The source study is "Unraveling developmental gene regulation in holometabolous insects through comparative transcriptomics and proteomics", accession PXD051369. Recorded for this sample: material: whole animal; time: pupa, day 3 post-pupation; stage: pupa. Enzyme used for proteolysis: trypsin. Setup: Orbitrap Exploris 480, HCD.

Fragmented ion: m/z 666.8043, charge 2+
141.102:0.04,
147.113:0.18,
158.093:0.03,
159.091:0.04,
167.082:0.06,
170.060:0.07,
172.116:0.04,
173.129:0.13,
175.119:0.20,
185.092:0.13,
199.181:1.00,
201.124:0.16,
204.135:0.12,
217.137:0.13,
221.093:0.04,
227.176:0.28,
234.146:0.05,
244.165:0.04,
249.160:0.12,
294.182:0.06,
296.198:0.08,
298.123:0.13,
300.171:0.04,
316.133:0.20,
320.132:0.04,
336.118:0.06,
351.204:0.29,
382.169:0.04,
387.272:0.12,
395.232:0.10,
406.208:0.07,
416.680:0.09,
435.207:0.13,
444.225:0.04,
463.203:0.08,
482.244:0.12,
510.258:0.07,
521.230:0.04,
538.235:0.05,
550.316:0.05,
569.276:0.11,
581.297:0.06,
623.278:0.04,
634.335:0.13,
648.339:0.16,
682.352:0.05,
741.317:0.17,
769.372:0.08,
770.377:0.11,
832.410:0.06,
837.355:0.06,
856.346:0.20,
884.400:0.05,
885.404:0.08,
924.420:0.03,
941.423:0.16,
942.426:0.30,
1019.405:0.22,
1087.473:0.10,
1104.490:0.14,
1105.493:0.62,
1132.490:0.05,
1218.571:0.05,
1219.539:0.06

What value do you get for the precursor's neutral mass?
With 1.00728 as the proton mass, (m/z − 1.00728) × 2 = 1331.594 Da.

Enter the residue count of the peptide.
The peptide has 12 residues.

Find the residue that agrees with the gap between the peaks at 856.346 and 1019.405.
Between the peaks lies a gap of 163.059, matching tyrosine (Y), for which the residue mass is 163.063.

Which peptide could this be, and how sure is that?
LSIYDGYDSSGR
Confidence in the match: fairly confident

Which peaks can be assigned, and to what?
158.093,y(1)-NH3
173.129,a(2)
175.119,y(1)
201.124,b(2)
296.198,b(3)-H2O
406.208,y(4)
521.230,y(5)
741.317,y(7)
856.346,y(8)
1019.405,y(9)
1132.490,y(10)
1219.539,y(11)
Further peaks fit a co-eluting peptide: IIYGDSTADTFK, charge 2, m/z 665.83; its peaks: y(1) 147.113, b(2) 227.176, y(2) 294.182, y(3) 395.232, y(4) 510.258, y(5) 581.297, y(7) 769.372, y(8) 884.400, y(9) 941.423, y(10) 1104.490